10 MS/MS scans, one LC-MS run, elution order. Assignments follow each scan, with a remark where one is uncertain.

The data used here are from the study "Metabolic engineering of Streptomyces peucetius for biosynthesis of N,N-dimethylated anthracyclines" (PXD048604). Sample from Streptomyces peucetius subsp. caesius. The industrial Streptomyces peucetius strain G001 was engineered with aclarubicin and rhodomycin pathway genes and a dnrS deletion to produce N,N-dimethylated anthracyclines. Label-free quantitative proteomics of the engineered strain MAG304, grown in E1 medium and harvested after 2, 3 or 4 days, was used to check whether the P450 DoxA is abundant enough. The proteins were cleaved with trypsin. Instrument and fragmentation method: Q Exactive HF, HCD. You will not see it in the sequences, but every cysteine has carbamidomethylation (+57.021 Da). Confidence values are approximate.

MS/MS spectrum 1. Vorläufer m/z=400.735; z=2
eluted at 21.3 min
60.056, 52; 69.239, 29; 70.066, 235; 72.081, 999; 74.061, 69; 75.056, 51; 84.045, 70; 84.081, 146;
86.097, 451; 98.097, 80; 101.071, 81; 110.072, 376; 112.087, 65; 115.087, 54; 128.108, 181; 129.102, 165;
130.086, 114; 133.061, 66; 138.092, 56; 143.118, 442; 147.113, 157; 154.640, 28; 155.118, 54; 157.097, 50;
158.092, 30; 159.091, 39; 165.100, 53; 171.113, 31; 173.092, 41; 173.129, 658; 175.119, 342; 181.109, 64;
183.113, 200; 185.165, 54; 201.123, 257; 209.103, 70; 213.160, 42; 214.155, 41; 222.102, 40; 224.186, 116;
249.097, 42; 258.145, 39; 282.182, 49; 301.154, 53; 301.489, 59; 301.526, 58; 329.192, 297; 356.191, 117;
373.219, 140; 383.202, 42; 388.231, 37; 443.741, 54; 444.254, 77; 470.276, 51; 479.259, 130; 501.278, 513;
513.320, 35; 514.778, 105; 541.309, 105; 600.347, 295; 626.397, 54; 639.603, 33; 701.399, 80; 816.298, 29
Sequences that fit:
- VTVGAPTR - firm
Peaks accounted for:
| m/z | ion |
|---|---|
| 175.12 | y1 +R |
| 373.22 | y3 +PT |
| 444.25 | y4 +A |
| 501.28 | y5 +G |
| 600.35 | y6 +V |
| 701.40 | y7 +T |
| 201.12 | b2 +VT |
| 158.09 | y1-NH3 |
| 356.19 | y3-NH3 |
| 183.11 | b2-H2O |
| 282.18 | b3-H2O |
| 173.13 | a2 |
| 129.10 | int. VG-CO |
| 157.10 | int. VG |
| 258.15 | int. TVG |
| 70.07 | imm. P |
| 72.08 | imm. V |
| 74.06 | imm. T |
| 112.09 | imm. R-NH3 |

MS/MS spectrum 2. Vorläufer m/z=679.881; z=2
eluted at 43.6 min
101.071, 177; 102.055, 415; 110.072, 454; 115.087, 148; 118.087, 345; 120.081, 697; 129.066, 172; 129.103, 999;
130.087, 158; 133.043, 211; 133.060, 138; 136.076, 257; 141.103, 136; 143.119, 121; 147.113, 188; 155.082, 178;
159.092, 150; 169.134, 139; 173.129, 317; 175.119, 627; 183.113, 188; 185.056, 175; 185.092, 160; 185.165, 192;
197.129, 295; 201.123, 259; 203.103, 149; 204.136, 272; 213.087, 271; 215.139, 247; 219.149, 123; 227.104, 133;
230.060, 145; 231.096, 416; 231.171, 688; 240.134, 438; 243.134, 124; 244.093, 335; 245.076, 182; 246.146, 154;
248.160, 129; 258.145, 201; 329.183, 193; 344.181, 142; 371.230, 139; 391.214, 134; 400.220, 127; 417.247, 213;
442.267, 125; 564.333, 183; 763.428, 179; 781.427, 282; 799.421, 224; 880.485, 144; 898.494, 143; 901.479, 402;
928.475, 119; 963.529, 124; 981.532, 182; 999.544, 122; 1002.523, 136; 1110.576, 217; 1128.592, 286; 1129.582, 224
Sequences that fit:
- EKIAAAGGTVTELV - firm
Peaks accounted for:
| m/z | ion |
|---|---|
| 118.09 | y1 +V |
| 231.17 | y2 +L |
| 258.15 | b2 +EK |
| 371.23 | b3 +I |
| 442.27 | b4 +A |
| 799.42 | b9 |
| 400.22 | b9++ |
| 898.49 | b10 +V |
| 999.54 | b11 +T |
| 1128.59 | b12 +E |
| 240.13 | b2-H2O |
| 781.43 | b9-H2O |
| 391.21 | b9-H2O++ |
| 880.49 | b10-H2O |
| 981.53 | b11-H2O |
| 1110.58 | b12-H2O |
| 102.06 | a1 |
| 344.18 | int. TEL |

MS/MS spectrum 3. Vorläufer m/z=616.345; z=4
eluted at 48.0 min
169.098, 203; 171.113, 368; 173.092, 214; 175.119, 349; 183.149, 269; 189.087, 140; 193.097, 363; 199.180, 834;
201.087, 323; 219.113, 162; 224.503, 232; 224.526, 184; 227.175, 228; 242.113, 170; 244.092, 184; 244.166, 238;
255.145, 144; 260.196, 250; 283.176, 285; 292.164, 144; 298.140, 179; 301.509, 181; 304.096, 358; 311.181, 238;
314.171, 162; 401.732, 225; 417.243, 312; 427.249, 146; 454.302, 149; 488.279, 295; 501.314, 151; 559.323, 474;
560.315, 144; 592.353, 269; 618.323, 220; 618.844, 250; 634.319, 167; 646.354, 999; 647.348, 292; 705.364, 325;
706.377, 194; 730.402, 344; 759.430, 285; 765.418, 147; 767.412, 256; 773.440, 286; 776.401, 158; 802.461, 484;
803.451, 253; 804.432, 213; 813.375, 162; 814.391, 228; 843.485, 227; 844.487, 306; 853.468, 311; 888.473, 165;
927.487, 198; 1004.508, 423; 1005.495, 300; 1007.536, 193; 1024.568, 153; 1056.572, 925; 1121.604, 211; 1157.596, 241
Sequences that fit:
- AVPGRPLAFGGPGKTPAEISAALER - good
Peaks accounted for:
| m/z | ion |
|---|---|
| 175.12 | y1 +R |
| 417.24 | y3 +LE |
| 488.28 | y4 +A |
| 559.32 | y5 +A |
| 646.35 | y6 +S |
| 759.43 | y7 +I |
| 888.47 | y8 +E |
| 1056.57 | y10 +PA |
| 1157.60 | y11 +T |
| 171.11 | b2 +AV |
| 283.18 | int. PGK |
| 298.14 | int. PAE |
| 311.18 | int. PGR |
| 314.17 | int. AEI |
| 592.35 | int. PGRPLA |

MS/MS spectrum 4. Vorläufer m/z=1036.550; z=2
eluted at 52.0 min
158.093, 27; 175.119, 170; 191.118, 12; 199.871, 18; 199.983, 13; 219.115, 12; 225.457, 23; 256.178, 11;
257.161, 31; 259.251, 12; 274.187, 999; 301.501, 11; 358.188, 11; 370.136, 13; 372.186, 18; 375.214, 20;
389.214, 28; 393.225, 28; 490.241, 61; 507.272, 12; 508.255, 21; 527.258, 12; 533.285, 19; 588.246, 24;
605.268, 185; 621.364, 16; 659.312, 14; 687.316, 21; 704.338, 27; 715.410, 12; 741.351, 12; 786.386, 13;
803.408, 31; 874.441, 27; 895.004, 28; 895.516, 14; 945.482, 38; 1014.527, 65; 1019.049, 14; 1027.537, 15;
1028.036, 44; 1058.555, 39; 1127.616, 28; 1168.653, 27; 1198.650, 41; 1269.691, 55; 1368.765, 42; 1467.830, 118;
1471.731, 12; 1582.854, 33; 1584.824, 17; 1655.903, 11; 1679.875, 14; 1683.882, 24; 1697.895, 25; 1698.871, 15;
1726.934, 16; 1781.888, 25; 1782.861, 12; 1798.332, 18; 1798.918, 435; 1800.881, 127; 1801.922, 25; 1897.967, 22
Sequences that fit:
- AFRDDVVAAIGNQNLVDVR - firm
Peaks accounted for:
| m/z | ion |
|---|---|
| 175.12 | y1 +R |
| 274.19 | y2 +V |
| 389.21 | y3 +D |
| 715.41 | y6 +NLV |
| 1014.53 | y9 +GNQ |
| 1127.62 | y10 +I |
| 1198.65 | y11 +A |
| 1269.69 | y12 +A |
| 1368.77 | y13 +V |
| 1467.83 | y14 +V |
| 1582.85 | y15 +D |
| 1697.90 | y16 +D |
| 219.12 | b2 +AF |
| 375.21 | b3 +R |
| 490.24 | b4 +D |
| 605.27 | b5 +D |
| 704.34 | b6 +V |
| 803.41 | b7 +V |
| 874.44 | b8 +A |
| 945.48 | b9 +A |
| 1058.56 | b10 +I |
| 1471.73 | b14 |
| 1584.82 | b15 +L |
| 1683.88 | b16 +V |
| 1798.92 | b17 +D |
| 1897.97 | b18 +V |
| 158.09 | y1-NH3 |
| 256.18 | y2-H2O |
| 257.16 | y2-NH3 |
| 372.19 | y3-NH3 |
| 1679.88 | y16-H2O |
| 358.19 | b3-NH3 |
| 588.25 | b5-NH3 |
| 687.32 | b6-NH3 |
| 786.39 | b7-NH3 |
| 1781.89 | b17-NH3 |
| 191.12 | a2 |
| 1027.54 | precursor-H2O++ |
| 1028.04 | precursor-NH3++ |

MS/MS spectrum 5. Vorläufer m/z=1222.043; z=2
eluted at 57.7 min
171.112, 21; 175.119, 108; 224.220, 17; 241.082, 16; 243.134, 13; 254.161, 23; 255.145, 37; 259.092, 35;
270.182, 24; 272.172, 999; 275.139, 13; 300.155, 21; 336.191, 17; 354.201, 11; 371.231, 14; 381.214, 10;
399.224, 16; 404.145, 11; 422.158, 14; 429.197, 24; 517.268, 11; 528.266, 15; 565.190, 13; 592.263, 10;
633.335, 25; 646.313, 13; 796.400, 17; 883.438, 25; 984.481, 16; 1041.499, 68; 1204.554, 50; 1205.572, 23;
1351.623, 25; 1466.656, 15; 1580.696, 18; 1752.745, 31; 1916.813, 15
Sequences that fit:
- VGIEEYGDNDFYGTSYFVDPR - firm
Peaks accounted for:
| m/z | ion |
|---|---|
| 175.12 | y1 +R |
| 272.17 | y2 +P |
| 633.34 | y5 +FVD |
| 796.40 | y6 +Y |
| 883.44 | y7 +S |
| 984.48 | y8 +T |
| 1041.50 | y9 +G |
| 1204.55 | y10 +Y |
| 1351.62 | y11 +F |
| 1466.66 | y12 +D |
| 1580.70 | y13 +N |
| 1752.75 | y15 +GD |
| 270.18 | b3 +VGI |
| 399.22 | b4 +E |
| 528.27 | b5 +E |
| 254.16 | y2-H2O |
| 255.15 | y2-NH3 |
| 381.21 | b4-H2O |
| 371.23 | a4 |
| 171.11 | int. GI |
| 241.08 | int. EE-H2O |
| 243.13 | int. IE |
| 259.09 | int. EE |
| 300.16 | int. GIE |
| 404.15 | int. EEY-H2O |
| 422.16 | int. EEY |
| 429.20 | int. GIEE |

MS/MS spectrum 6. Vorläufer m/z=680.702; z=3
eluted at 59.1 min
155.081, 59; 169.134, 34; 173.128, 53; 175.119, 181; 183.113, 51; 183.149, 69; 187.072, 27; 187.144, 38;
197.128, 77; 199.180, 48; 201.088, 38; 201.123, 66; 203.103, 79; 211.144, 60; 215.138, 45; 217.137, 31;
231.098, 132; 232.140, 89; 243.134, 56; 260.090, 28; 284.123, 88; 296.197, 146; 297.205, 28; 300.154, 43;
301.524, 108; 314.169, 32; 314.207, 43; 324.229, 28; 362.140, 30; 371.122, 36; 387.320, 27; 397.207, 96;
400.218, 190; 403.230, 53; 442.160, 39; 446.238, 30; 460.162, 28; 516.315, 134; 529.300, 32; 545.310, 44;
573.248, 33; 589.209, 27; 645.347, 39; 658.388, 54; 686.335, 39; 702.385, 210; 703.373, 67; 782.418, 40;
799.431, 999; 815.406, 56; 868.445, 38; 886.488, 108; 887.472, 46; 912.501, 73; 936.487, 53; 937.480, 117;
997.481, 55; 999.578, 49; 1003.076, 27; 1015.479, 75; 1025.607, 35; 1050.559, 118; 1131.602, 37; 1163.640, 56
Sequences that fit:
- VTIIESGDAELLPGELVER - firm
Peaks accounted for:
| m/z | ion |
|---|---|
| 175.12 | y1 +R |
| 403.23 | y3 +VE |
| 516.32 | y4 +L |
| 645.35 | y5 +E |
| 702.39 | y6 +G |
| 799.43 | y7 +P |
| 400.22 | y7++ |
| 912.50 | y8 +L |
| 1025.61 | y9 +L |
| 201.12 | b2 +VT |
| 314.21 | b3 +I |
| 815.41 | b8 |
| 1015.48 | b10 +AE |
| 183.11 | b2-H2O |
| 296.20 | b3-H2O |
| 868.45 | b9-H2O |
| 997.48 | b10-H2O |
| 173.13 | a2 |
| 155.08 | int. PG |
| 183.15 | int. LP-CO |
| 187.07 | int. DA |
| 187.14 | int. TI-CO |
| 197.13 | int. TI-H2O |
| 201.09 | int. AE |
| 211.14 | int. LP |
| 215.14 | int. TI |
| 243.13 | int. IE |
| 284.12 | int. PGE |
| 300.15 | int. GEL |
| 314.17 | int. AEL |
| 324.23 | int. LLP |
| 397.21 | int. LPGE |
Probable co-eluting peptide: TEMLDLIVVDGR (2+), giving b2 231.10, y2 232.14, b3 362.14, y4 446.24, y6 658.39, y9 999.58

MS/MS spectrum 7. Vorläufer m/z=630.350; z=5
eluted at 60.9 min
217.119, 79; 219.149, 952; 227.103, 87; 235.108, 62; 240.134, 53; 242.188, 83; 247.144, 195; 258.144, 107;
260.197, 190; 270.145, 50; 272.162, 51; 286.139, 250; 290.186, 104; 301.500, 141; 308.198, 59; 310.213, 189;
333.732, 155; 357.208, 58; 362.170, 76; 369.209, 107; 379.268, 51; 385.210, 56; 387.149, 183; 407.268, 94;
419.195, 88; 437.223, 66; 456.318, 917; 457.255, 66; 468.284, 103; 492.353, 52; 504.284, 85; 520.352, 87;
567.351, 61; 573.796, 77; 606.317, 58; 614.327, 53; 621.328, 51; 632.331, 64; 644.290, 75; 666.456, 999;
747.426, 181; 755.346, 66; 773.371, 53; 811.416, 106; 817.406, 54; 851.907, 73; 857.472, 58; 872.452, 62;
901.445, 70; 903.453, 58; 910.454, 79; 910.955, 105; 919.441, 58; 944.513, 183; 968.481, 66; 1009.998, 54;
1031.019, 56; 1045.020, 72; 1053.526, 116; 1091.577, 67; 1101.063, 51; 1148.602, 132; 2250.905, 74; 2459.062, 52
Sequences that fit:
- FVDGIVGDDVKDADGRLHTGITSIPLPVLK - tentative
Peaks accounted for:
| m/z | ion |
|---|---|
| 260.20 | y2 +LK |
| 456.32 | y4 +PV |
| 666.46 | y6 +PL |
| 333.73 | y6++ |
| 247.14 | b2 +FV |
| 362.17 | b3 +D |
| 419.20 | b4 +G |
| 242.19 | y2-H2O |
| 219.15 | a2 |
| 272.16 | int. TGI |
| 286.14 | int. DGI |
| 308.20 | int. PLP |
| 310.21 | int. LPV |
| 385.21 | int. VDGI |
| 387.15 | int. VGDD |
| 407.27 | int. PLPV |
| 520.35 | int. PLPVL |

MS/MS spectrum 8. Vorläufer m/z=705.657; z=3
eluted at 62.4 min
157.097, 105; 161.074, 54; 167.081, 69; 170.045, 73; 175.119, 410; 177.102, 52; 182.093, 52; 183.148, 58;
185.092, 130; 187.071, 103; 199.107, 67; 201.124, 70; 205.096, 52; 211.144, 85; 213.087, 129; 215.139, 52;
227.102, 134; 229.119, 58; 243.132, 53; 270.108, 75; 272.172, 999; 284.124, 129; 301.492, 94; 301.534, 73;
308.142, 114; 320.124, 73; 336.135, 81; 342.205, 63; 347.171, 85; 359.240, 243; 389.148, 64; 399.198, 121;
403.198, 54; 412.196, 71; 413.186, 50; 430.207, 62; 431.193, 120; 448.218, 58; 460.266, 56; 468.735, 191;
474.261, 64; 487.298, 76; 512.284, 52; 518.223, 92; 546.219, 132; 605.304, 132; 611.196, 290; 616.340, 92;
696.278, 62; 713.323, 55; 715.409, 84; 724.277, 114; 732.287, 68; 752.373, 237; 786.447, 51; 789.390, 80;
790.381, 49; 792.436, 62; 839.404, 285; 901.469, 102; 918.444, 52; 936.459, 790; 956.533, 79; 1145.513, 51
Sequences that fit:
- QAFTPEGFDGEPSFMDLAR - firm
Peaks accounted for:
| m/z | ion |
|---|---|
| 175.12 | y1 +R |
| 359.24 | y3 +LA |
| 474.26 | y4 +D |
| 605.30 | y5 +M |
| 752.37 | y6 +F |
| 839.40 | y7 +S |
| 936.46 | y8 +P |
| 468.74 | y8++ |
| 347.17 | b3 +QAF |
| 448.22 | b4 +T |
| 918.44 | y8-H2O |
| 182.09 | b2-H2O |
| 430.21 | b4-H2O |
| 431.19 | b4-NH3 |
| 713.32 | b7-H2O |
| 284.12 | int. PEG |
| 320.12 | int. GFD |
| 546.22 | int. PEGFD |

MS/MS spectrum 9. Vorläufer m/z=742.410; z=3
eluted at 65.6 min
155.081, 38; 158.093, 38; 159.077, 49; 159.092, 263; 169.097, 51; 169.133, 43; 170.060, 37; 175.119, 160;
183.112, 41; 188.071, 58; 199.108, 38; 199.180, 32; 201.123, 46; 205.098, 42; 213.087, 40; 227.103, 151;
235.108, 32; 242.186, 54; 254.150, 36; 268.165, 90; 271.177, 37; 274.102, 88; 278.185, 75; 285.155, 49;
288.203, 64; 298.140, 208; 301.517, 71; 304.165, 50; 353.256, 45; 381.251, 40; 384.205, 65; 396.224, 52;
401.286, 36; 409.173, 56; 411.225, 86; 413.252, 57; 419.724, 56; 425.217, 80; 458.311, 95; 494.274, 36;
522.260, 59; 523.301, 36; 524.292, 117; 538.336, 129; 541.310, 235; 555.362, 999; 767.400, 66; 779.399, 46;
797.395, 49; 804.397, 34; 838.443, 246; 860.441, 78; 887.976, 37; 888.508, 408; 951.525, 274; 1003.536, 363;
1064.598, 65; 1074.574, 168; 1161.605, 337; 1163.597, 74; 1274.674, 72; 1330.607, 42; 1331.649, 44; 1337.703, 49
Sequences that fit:
- KNAVQPEALLSADFWPGLIR - firm
Peaks accounted for:
| m/z | ion |
|---|---|
| 175.12 | y1 +R |
| 288.20 | y2 +I |
| 401.29 | y3 +L |
| 458.31 | y4 +G |
| 555.36 | y5 +P |
| 278.19 | y5++ |
| 888.51 | y7 +FW |
| 1003.54 | y8 +D |
| 1074.57 | y9 +A |
| 1161.61 | y10 +S |
| 413.25 | b4 |
| 541.31 | b5 +Q |
| 767.40 | b7 +PE |
| 384.21 | b7++ |
| 838.44 | b8 +A |
| 419.72 | b8++ |
| 951.53 | b9 +L |
| 1064.60 | b10 +L |
| 1337.70 | b13 +SAD |
| 158.09 | y1-NH3 |
| 271.18 | y2-NH3 |
| 538.34 | y5-NH3 |
| 396.22 | b4-NH3 |
| 523.30 | b5-H2O |
| 155.08 | int. PG |
| 159.08 | int. SA |
| 183.11 | int. LS-H2O |
| 199.11 | int. PE-CO |
| 201.12 | int. LS |
| 227.10 | int. PE |
| 268.17 | int. PGL |
| 274.10 | int. SAD |
| 285.16 | int. NAV |
| 298.14 | int. PEA |
| 381.25 | int. PGLI |
| 411.23 | int. PEAL |
| 159.09 | imm. W |

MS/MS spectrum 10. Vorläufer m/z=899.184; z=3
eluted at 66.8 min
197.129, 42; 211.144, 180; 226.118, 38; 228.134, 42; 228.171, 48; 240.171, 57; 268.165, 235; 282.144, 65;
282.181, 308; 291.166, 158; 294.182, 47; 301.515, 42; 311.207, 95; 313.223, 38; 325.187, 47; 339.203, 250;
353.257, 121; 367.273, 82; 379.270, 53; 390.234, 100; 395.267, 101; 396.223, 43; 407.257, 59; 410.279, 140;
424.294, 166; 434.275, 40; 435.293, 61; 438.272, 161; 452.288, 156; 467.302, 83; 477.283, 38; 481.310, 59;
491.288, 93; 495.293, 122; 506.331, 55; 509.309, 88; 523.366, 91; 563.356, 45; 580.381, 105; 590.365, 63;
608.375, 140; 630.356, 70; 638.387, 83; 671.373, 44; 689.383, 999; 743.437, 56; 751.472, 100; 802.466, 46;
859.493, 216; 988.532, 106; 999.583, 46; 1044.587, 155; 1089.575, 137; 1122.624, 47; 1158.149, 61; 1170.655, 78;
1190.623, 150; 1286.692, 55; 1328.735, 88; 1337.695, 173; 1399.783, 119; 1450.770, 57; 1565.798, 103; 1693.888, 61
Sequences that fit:
- LGPLAGVPLALKDIFTTEGIPTTVGSK - firm
Peaks accounted for:
| m/z | ion |
|---|---|
| 291.17 | y3 +GSK |
| 390.23 | y4 +V |
| 491.29 | y5 +T |
| 689.38 | y7 +PT |
| 802.47 | y8 +I |
| 859.49 | y9 +G |
| 988.53 | y10 +E |
| 1089.58 | y11 +T |
| 1190.62 | y12 +T |
| 1337.70 | y13 +F |
| 1450.77 | y14 +I |
| 1565.80 | y15 +D |
| 1693.89 | y16 +K |
| 1044.59 | y20++ |
| 1122.62 | y22++ +GV |
| 1158.15 | y23++ +A |
| 268.17 | b3 +LGP |
| 452.29 | b5 +LA |
| 509.31 | b6 +G |
| 608.38 | b7 +V |
| 671.37 | y7-H2O |
| 434.28 | b5-H2O |
| 590.37 | b7-H2O |
| 240.17 | a3 |
| 424.29 | a5 |
| 481.31 | a6 |
| 580.38 | a7 |
| 197.13 | int. VP |
| 211.14 | int. PL |
| 228.13 | int. AGV |
| 282.18 | int. PLA |
| 313.22 | int. ALK |
| 325.19 | int. AGVP |
| 339.20 | int. GPLA |
| 395.27 | int. PLAL |
| 438.27 | int. PLAGV |
| 638.39 | int. PLALKD |